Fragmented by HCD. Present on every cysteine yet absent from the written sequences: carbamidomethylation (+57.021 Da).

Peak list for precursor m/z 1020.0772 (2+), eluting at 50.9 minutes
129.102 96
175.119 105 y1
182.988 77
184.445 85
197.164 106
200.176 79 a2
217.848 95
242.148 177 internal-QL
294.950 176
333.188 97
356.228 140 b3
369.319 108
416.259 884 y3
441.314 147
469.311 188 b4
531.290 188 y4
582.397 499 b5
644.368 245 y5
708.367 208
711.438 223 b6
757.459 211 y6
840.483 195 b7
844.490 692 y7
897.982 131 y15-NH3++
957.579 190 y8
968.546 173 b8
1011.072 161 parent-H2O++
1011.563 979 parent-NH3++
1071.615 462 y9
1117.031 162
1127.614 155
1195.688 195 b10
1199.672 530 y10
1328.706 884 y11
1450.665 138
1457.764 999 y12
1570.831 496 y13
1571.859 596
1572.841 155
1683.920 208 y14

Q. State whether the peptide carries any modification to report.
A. No reportable modification.

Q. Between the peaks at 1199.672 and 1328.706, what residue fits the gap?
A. Here the gap is 129.034, a match for glutamate (E) with its residue mass of 129.043.

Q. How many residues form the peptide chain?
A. Number of residues: 17.

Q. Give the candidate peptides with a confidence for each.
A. KVQLLEEQNLSLLDQLR, probability 0.99

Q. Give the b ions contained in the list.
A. b3, b4, b5, b6, b7, b8 and b10.